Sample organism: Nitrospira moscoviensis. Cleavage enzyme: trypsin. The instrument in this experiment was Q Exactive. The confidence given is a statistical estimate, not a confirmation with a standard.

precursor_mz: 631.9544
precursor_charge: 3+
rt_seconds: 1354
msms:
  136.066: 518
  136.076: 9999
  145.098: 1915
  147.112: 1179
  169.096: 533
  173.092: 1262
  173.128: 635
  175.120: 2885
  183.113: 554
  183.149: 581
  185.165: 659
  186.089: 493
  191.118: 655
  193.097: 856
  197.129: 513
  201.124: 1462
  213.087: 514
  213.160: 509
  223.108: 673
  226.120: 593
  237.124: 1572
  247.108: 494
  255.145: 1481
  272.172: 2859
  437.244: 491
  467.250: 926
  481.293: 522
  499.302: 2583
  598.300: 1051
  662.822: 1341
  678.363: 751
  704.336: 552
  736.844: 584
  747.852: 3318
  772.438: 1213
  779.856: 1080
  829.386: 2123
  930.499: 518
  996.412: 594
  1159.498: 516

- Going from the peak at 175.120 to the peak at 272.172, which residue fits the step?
  Difference 97.052, in line with proline (P) (residue mass 97.053).

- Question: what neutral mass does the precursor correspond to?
  Neutral mass: 1892.841 Da; formula: (m/z − 1.00728) × 3.

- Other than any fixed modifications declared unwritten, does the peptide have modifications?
  Yes. Reportable: oxidation on M5.

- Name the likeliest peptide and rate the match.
  ATYSM(+15.99)EFDRYDQVPR - confident

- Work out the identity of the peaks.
  136.076: immonium Y, 747.852: y12-CH4SO 2+, 175.120: y1, 272.172: y2, 499.302: y4, 145.098: a2, 255.145: y2-NH3, 662.822: y10 2+, 173.092: b2, 779.856: y12 2+, 598.300: y9 2+, 467.250: y7 2+, 481.293: y4-H2O, 197.129: internal VP

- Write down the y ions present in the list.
  y1, y2, y4, y7, y9, y10 and y12.

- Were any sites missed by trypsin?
  Cleavage did not occur after R9; the total is 1.